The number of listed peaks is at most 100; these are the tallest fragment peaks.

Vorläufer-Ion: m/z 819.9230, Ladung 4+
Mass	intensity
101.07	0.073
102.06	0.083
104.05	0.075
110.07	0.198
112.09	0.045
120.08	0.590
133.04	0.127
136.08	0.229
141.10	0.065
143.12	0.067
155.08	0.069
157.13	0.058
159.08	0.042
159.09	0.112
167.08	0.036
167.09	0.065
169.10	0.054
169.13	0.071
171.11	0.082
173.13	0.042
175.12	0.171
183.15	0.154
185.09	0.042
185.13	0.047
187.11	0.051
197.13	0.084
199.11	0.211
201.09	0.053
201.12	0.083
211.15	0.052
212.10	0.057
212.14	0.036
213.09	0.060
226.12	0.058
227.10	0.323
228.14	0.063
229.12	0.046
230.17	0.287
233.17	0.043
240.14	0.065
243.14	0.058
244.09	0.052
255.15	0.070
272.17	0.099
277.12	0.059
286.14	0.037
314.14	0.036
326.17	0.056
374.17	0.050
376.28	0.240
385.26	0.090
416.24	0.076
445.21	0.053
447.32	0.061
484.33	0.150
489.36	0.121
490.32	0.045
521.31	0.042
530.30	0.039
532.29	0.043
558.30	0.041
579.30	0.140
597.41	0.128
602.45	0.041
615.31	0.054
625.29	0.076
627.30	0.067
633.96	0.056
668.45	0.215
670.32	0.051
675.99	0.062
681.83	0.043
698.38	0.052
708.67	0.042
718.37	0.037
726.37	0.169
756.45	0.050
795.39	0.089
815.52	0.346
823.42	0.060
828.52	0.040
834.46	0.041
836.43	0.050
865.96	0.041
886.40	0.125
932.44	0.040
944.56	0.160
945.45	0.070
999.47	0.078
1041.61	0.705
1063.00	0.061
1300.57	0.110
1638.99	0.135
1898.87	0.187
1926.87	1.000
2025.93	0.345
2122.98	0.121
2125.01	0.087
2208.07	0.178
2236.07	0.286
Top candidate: (tmt)-GEYFC(cam)VAEDGHRFEVPIPEFALVLPR 99%
Modified residues: a TMT 6/10/11-plex tag on the N-terminus and carbamidomethylation on C5; Backbone bonds with an ion: 17 of 25; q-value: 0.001; Protein match: Protein ApaG (apaG, Q0K6I6); Taxon: Cupriavidus necator; Order not shown by the fragments: G1-E2, V6-D9, G10-E14
Peak identities: 1926.87 [b14] | 1041.61 [y9] | 120.08 [immonium F] | 815.52 [y7] | 2025.93 [b15] | 227.10 [int PE] | 230.17 [tag ion] | 2236.07 [b17] | 136.08 [immonium Y] | 668.45 [y6] | 199.11 [int PE-CO] | 110.07 [immonium H] | 1898.87 [a14] | 2208.07 [a17] | 175.12 [y1] | 726.37 [b4] | 944.56 [y8] | 183.15 [int PI-CO] | 484.33 [y4] | 579.30 [b3] | 597.41 [y5] | 133.04 [immonium C(cam)] | 886.40 [b5] | 2122.98 [b16] | 1300.57 [b9] | 272.17 [y2] | 385.26 [y3] | 197.13 [int VP] | 201.12 [int EV-CO] | 102.06 [immonium E] | 171.11 [int VA] | 416.24 [b2] | 169.13 [int VP-CO] | 255.15 [y2-NH3] | 143.12 [int VA-CO] | 675.99 [b15+++] | 277.12 [int FE] | 157.13 [int AL-CO] | 326.17 [int EVP] | 201.09 [int AE] | 445.21 [int PEFA] | 211.15 [int PI] | 698.38 [a4] | 374.17 [int PEF] | 185.13 [int AL] | 229.12 [int EV] | 112.09 [immonium R-NH3] | 532.29 [int RFEV] | 521.31 [y9++] | 558.30 [int PEFAL]

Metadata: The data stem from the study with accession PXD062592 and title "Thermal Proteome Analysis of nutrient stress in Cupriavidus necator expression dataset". The analysed material came from Cupriavidus necator H16. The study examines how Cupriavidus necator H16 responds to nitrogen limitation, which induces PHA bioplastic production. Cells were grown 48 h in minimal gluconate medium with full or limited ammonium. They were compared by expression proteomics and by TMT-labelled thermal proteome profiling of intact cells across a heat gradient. Sample details: strain: H16; material: cells. Proteins were subjected to digestion with trypsin. Measured on Q Exactive. Where isotope peaks gave a fragment's charge, it was converted to its singly charged m/z.